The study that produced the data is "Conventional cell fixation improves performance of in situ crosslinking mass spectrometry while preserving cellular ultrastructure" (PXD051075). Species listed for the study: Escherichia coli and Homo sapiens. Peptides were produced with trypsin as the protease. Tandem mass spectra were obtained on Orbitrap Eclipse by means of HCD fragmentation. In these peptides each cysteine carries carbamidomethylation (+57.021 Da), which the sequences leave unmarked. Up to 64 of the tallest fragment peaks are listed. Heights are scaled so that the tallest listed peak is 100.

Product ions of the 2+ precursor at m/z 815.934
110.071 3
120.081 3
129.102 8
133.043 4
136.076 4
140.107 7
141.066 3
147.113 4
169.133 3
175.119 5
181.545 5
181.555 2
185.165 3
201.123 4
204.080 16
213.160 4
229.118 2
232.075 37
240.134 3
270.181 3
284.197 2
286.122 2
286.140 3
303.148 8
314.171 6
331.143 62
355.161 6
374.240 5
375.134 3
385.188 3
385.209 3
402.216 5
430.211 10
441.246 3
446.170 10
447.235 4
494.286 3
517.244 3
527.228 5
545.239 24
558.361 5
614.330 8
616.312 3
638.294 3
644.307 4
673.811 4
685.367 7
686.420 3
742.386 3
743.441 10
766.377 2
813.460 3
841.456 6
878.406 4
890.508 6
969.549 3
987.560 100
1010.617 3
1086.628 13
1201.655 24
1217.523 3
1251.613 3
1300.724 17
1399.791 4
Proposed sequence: CAVVDVPFGGAK(prop)AGVK
Probability correct: 90%
Modified residues: propionylation on K12
Calculated mass: 1629.8549 Da
Intensity explained: 76%
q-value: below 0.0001
Fragment ions:
m/z 987.560: y10
m/z 331.143: b3
m/z 232.075: b2
m/z 545.239: b5
m/z 1201.655: y12
m/z 1300.724: y13
m/z 204.080: a2
m/z 1086.628: y11
m/z 743.441: y8
m/z 430.211: b4
m/z 129.102: y1-H2O
m/z 614.330: int. PFGGAK(prop)
m/z 303.148: a3
m/z 314.171: int. VVD
m/z 890.508: y9
m/z 558.361: y5
m/z 374.240: y4
m/z 527.228: b5-H2O
m/z 402.216: a4
m/z 644.307: b6
m/z 147.113: y1
m/z 133.043: a1
m/z 1399.791: y14
m/z 385.209: int. AVVD
m/z 616.312: a6
m/z 270.181: int. AVV
m/z 517.244: a5
m/z 494.286: y10++
m/z 120.081: imm(F)
m/z 686.420: y7